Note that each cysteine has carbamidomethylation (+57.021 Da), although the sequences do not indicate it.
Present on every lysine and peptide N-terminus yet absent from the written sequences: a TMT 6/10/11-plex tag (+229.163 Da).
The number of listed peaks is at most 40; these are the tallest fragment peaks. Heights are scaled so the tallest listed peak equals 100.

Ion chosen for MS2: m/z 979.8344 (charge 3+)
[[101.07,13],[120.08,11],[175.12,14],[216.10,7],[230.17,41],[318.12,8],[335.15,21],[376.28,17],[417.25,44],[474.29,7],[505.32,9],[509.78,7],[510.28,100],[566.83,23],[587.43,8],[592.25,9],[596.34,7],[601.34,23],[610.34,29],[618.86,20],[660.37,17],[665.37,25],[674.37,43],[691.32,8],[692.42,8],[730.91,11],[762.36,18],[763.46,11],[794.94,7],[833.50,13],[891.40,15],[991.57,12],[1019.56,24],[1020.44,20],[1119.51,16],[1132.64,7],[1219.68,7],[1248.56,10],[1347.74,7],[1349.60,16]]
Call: KMDADLSQLQTEVEEAVQECR (prob. 0.99)
Formula: C116[13C]8H207N31[15N]2O44S2 | Precursor mass error: +6.4 ppm | Explained intensity: 84% | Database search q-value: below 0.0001 | From protein: Myosin-7 (Myh7, Q91Z83) | Location: 1729-1749 | Observed mass: 2936.481 Da | Stretches of unproven order: M2-D3, A4-D5, Q18-E19
Peak annotations:
[[101.07,13] Imm-Q,[120.08,11] ?,[175.12,14] y1,[216.10,7] SQ internal,[230.17,41] whole tag,[318.12,8] y2-NH3,[335.15,21] y2,[376.28,17] ?,[417.25,44] b3²⁺,[474.29,7] ?,[505.32,9] ?,[509.78,7] ?,[510.28,100] b5²⁺,[566.83,23] b6²⁺,[587.43,8] b1,[592.25,9] y4,[596.34,7] ?,[601.34,23] b7-H2O²⁺,[610.34,29] b7²⁺,[618.86,20] ?,[660.37,17] ?,[665.37,25] b8-H2O²⁺,[674.37,43] b8²⁺,[691.32,8] y5,[692.42,8] ?,[730.91,11] b9²⁺,[762.36,18] y6,[763.46,11] ?,[794.94,7] b10²⁺,[833.50,13] b3,[891.40,15] y7,[991.57,12] a5,[1019.56,24] b5,[1020.44,20] y8,[1119.51,16] y9,[1132.64,7] b6,[1219.68,7] b7,[1248.56,10] y10,[1347.74,7] b8,[1349.60,16] y11]

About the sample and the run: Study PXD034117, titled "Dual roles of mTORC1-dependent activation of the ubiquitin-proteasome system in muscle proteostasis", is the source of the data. The specimen is from Mus musculus. Sample details: material: skeletal muscle. enzyme=trypsin. Data acquired on Q Exactive HF.